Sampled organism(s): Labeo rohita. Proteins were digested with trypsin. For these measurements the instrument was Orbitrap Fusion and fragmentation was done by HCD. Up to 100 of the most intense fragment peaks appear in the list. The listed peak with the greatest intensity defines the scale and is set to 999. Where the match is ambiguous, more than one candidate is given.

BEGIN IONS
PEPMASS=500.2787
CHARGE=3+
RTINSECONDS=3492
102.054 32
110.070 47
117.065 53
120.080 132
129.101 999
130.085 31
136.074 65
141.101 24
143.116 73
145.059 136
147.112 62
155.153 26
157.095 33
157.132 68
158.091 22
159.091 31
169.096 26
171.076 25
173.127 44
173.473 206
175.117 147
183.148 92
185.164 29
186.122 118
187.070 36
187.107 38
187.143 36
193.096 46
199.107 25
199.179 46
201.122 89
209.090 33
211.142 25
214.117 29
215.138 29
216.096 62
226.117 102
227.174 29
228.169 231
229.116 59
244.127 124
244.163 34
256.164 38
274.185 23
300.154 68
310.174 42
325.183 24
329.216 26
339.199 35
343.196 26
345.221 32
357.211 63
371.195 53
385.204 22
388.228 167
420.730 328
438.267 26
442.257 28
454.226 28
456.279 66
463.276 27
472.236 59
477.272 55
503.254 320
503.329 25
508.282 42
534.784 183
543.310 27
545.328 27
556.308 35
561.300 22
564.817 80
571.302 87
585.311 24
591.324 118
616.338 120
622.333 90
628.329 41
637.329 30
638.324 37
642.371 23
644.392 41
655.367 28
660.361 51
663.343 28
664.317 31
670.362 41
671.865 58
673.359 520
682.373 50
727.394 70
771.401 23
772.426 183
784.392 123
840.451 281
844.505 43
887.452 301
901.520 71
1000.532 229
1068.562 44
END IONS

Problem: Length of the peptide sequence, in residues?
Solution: 13 residues in total.

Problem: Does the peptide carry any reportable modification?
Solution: The answer is yes: carbamidomethylation on the N-terminus.

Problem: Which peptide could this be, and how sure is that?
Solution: (+57.02)-VVDKLDVGLDNVR (0.90)

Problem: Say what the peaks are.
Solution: {"a1": 129.101, "y6": 673.359, "y4": 503.254, "y8": 887.452, "a2": 228.169, "y9": 1000.532, "y7": 772.426, "y3": 388.228, "y1": 175.117, "int(DK)": 244.127, "y5": 616.338, "int(NV-28)": 186.122, "y11^2": 622.333, "int(LD-28)": 201.122, "y10^2": 564.817, "b6": 727.394, "int(VDKL)": 456.279, "int(DKL)": 357.211, "int(DKLD)": 472.236, "int(LD)": 229.116, "y12^2": 671.865, "b3": 371.195, "b2": 256.164, "b1": 157.095, "int(NV)": 214.117, "a3": 343.196, "y2": 274.185, "y1-17": 158.091, "int(LDVG)": 385.204}